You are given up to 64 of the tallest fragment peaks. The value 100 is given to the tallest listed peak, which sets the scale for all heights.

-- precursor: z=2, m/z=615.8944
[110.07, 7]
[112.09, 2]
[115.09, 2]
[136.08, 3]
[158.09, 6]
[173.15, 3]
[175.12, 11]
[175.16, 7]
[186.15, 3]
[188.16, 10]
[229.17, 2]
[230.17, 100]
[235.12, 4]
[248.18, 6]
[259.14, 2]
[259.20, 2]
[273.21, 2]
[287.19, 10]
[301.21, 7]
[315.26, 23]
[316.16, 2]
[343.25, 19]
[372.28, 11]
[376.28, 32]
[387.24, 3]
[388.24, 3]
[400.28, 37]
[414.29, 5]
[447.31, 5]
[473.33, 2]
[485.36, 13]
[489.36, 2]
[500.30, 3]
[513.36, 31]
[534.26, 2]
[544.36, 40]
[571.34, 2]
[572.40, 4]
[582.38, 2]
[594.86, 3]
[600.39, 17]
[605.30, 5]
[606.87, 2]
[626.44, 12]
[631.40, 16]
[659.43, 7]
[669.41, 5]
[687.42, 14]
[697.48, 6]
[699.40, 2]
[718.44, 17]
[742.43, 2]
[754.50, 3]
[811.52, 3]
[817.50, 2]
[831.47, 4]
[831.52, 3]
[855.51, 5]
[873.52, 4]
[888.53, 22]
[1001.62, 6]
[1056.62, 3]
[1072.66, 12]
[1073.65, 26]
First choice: (tmt)-IGLSSPAK(tmt)
P(correct): 0.99
Modified residues: a TMT 6/10/11-plex tag on the N-terminus and a TMT 6/10/11-plex tag on K8
Formula: C50[13C]8H101N11[15N]2O15
Theoretical neutral mass: 1229.7749 Da
Precursor mass error: -0.5 ppm
Share of listed intensity explained: 64%
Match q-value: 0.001
Annotation:
- 230.17: whole tag
- 315.26: a1
- 343.25: b1
- 372.28: a2
- 376.28: y1
- 400.28: b2
- 447.31: y2
- 485.36: a3
- 513.36: b3
- 544.36: y3
- 572.40: a4
- 582.38: b4-H2O
- 600.39: b4
- 631.40: y4
- 659.43: a5
- 669.41: b5-H2O
- 687.42: b5
- 855.51: b7
- 888.53: y7

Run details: The protease used was trypsin.